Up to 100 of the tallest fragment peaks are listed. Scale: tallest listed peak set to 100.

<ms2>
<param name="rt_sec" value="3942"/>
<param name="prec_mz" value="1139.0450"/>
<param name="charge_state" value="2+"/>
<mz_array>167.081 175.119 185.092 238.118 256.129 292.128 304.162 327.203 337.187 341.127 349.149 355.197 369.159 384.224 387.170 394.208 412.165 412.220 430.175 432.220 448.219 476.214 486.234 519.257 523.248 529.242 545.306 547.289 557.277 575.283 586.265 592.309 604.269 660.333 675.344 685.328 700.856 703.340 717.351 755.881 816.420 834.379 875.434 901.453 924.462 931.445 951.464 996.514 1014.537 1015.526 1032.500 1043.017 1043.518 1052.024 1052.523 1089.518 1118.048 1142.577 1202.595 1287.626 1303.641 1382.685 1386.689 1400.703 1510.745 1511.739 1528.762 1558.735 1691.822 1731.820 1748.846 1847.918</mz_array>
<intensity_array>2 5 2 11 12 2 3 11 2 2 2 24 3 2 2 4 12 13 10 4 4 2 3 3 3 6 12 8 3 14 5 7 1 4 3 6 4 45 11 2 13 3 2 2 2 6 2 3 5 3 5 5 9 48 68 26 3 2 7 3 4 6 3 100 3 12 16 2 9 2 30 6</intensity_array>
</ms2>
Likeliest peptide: [Carbamyl]-MPSAVGYQPTLGTDVGDLQER (fairly high, 85%) / other (very low, 15%)
Calculated monoisotopic mass: 2276.0743 Da; Error: +0.5 ppm; Share of listed intensity explained: 80%; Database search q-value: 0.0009; Protein match: ATP synthase subunit beta (atpD, P26527); Order not shown by the fragments: P2-A4
Fragment ions:
175.12: y1
304.16: y2
432.22: y3
545.31: y4
660.33: y5
717.35: y6
816.42: y7
931.45: y8
1032.50: y9
1089.52: y10
1202.60: y11
1303.64: y12
1400.70: y13
700.86: y13^2
1528.76: y14
1691.82: y15
1748.85: y16
1847.92: y17
924.46: y17^2
1052.02: y20^2
430.18: b4
529.24: b5
586.27: b6
1382.69: y13-H2O
1510.75: y14-H2O
1511.74: y14-NH3
755.88: y14-H2O^2
1731.82: y16-NH3
951.46: y18-NH3^2
1043.02: y20-H2O^2
1043.52: y20-NH3^2
341.13: b3-H2O
412.17: b4-H2O
167.08: int. PS-H2O
185.09: int. PS
238.12: int. PSA-H2O
256.13: int. PSA
292.13: int. YQ
349.15: int. GYQ
355.20: int. PSAV
412.22: int. PSAVG
448.22: int. VGYQ
575.28: int. PSAVGY
1052.52: y20^2 iso1

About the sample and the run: Source organism: Synechocystis sp. PCC 6803 substr. GT-S. Protease for the digest: trypsin. Data acquired on Q Exactive HF.